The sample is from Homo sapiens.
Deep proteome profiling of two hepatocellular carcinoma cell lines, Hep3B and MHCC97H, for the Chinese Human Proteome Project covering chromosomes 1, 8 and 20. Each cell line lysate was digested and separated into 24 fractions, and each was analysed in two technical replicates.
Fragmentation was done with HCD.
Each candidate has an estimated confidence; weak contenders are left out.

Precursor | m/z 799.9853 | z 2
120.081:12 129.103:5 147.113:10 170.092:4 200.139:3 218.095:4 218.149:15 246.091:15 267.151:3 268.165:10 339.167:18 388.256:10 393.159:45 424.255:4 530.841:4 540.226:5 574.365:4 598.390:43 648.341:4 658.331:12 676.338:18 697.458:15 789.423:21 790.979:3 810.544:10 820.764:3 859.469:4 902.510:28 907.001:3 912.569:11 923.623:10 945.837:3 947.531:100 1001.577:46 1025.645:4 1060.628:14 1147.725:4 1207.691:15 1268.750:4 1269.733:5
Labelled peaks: 129.103 = y1-H2O+, 147.113 = y1+, 200.139 = y2-H2O+, 218.149 = y2+, 268.165 = internal PLG, 339.167 = b3+, 388.256 = y4+, 530.841 = y10++, 574.365 = y11++, 598.390 = y6+, 648.341 = a6+, 658.331 = b6-H2O+, 676.338 = b6+, 697.458 = y7+, 789.423 = b7+, 790.979 = prec-H2O++, 810.544 = y8+, 902.510 = b8+, 923.623 = y9+, 1001.577 = b9+, 1147.725 = y11+, 1268.750 = b12+
What it could be:
1. [Gln->pyro-Glu]-QLNISHLLVPLGLAK	99%
Chemical formula: C75H127N19O19 | Calculated mass: 1597.9556 Da | Error: +0.3 ppm | Matched intensity: 54% | From protein: Cell surface hyaluronidase CEMIP2 (CEMIP2, Q9UHN6) | Location: 1297-1311 | Species: Homo sapiens | Order not fixed by the main ion series: Q1-N3, P10-L11